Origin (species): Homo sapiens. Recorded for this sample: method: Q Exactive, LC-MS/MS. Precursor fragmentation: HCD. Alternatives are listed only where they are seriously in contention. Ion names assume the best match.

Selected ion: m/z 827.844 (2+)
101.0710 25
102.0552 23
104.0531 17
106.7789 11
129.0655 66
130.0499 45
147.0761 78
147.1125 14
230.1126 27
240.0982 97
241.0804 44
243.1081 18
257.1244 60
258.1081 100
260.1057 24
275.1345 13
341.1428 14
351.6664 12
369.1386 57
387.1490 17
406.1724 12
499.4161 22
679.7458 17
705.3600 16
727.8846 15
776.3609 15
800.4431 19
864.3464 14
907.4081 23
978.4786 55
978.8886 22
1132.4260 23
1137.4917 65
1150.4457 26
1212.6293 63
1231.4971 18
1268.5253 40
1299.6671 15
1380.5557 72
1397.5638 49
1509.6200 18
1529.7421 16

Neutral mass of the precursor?
Take the m/z, subtract 1.00728, multiply what remains by 2, and you get 1653.673 Da.

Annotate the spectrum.
147.0761 is y1; 275.1345 is y2; 406.1724 is y3; 776.3609 is y6; 907.4081 is y7; 1137.4917 is y9; 1268.5253 is y10; 1397.5638 is y11; 258.1081 is b2; 387.1490 is b3; 1150.4457 is b9; 1380.5557 is b11; 129.0655 is y1-H2O; 130.0499 is y1-NH3; 257.1244 is y2-H2O; 240.0982 is b2-H2O; 241.0804 is b2-NH3; 369.1386 is b3-H2O; 1132.4260 is b9-H2O; 1231.4971 is b10-H2O; 102.0552 is a1; 230.1126 is a2; 260.1057 is internal-MQ; 101.0710 is imm(Q); 104.0531 is imm(M)

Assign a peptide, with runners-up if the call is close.
  EQEMTEMRDVMQQ - near certain, 99%

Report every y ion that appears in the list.
y1, y2, y3, y6, y7, y9, y10 and y11.